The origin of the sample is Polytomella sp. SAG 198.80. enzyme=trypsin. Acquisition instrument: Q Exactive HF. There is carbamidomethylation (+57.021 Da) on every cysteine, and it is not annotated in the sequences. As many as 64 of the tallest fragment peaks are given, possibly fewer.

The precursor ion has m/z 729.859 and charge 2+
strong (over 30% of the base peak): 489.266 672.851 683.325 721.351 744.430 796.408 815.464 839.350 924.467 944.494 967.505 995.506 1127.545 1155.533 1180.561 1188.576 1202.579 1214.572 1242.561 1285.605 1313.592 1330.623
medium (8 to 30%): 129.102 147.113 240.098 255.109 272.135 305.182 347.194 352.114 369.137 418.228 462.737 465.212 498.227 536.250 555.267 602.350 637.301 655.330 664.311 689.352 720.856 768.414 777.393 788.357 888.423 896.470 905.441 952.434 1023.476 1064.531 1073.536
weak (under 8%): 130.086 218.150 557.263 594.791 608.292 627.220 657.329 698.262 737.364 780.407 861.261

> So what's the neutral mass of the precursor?
1457.703 Da, found by subtracting 1.00728 from the m/z and multiplying the difference by 2.

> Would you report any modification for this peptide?
Negative.

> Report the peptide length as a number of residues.
Peptide length = 14 residues.

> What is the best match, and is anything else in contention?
{"QQEEEAAAIAAAEK": "99%"}

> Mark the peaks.
1202.579	y12
839.350	b8-18
1330.623	y13
815.464	y9
944.494	y10
721.351	prec-17^2+
744.430	y8
489.266	y5
720.856	prec-18^2+
1073.536	y11
602.350	y6
418.228	y4
240.098	b2-17
129.102	y1-18
952.434	b9-18
1023.476	b10-18
147.113	y1
369.137	b3-17
347.194	y3
698.262	b6-17
627.220	b5-17
130.086	y1-17

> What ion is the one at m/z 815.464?
It is y9 at m/z 815.464: the last 9 residues (AAAIAAAEK), charge 1+.